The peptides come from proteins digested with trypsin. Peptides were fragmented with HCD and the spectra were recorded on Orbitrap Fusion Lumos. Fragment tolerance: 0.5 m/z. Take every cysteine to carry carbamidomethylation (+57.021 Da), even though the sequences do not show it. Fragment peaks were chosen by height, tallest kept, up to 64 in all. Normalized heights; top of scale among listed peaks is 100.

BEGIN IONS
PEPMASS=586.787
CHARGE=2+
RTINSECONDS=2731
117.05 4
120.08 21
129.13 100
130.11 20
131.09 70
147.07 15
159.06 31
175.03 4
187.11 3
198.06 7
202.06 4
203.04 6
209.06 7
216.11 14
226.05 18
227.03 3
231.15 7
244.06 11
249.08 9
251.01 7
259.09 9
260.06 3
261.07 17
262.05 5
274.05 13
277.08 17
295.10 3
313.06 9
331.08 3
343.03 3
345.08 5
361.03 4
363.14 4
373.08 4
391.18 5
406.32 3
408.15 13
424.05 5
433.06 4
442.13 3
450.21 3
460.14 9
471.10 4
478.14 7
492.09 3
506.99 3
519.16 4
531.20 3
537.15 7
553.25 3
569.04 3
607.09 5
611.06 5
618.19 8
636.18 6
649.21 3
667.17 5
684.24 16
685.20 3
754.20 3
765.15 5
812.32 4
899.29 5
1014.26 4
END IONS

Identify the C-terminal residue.
K = lysine.

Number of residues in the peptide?
10 residues long.

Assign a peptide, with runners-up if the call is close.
{"SADSKFEFNK": "99%"}

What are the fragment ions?
Imm-F 120.08
y(1)-H2O 129.13
a(2) 131.09
y(1) 147.07
b(2) 159.06
y(2)-NH3 244.06
y(2) 261.07
b(3) 274.05
b(4)-H2O 343.03
b(4) 361.03
y(3)-NH3 391.18
y(3) 408.15
y(7)^2+ 450.21
b(5)-H2O 471.10
y(4)-H2O 519.16
y(4) 537.15
b(6)-H2O 618.19
b(6) 636.18
y(5)-NH3 667.17
y(5) 684.24
y(5) 13C 685.20
y(6) 812.32

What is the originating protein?
Uncharacterized protein ORF74 (ORF74, F1D196, Vibrio phage), residues 97 to 106.

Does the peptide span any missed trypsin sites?
1, located after K5.

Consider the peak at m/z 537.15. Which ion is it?
m/z 537.15 is y(4): the last 4 residues (EFNK), charge 1+.